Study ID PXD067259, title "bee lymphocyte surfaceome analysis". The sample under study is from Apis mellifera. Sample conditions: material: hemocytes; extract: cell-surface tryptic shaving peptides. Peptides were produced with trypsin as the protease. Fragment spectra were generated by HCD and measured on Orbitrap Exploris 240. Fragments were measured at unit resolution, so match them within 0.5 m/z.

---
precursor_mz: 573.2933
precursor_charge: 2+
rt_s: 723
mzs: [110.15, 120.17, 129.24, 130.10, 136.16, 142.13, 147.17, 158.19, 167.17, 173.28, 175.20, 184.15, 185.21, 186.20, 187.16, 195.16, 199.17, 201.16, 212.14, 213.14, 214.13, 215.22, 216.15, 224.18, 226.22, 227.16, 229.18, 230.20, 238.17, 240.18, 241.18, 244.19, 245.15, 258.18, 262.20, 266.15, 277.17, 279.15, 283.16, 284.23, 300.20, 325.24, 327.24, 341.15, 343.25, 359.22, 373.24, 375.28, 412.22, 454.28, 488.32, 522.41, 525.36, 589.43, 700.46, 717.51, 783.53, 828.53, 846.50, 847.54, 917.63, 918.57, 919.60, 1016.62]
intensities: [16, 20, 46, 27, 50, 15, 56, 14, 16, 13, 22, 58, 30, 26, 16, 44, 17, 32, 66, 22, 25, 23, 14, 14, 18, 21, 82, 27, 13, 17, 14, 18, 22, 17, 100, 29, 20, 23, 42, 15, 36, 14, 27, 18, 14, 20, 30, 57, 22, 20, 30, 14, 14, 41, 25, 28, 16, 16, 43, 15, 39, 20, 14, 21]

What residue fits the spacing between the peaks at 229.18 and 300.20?
Observed difference: 71.02. Matching residue: alanine (A). Residue mass: 71.04.

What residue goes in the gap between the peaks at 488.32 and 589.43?
The gap equals 101.11 and corresponds to threonine (T), which has a residue mass of 101.05.

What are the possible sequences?
NNAEQTLIDK
ID confidence: firm

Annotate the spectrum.
mz,ion
147.17,y1
262.20,y2
375.28,y3
488.32,y4
589.43,y5
717.51,y6
359.22,y6++
846.50,y7
917.63,y8
229.18,b2
300.20,b3
129.24,y1-H2O
244.19,y2-H2O
245.15,y2-NH3
700.46,y6-NH3
828.53,y7-H2O
212.14,b2-NH3
283.16,b3-NH3
412.22,b4-NH3
201.16,a2
847.54,y7 M+1
918.57,y8 M+1

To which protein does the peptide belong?
Transport and Golgi organization protein 1 isoform X1 (LOC412103, A0A7M7L661), residues 922 to 931.

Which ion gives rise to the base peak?
mz=262.20; ion=y2; description=the last 2 residues (DK), charge 1+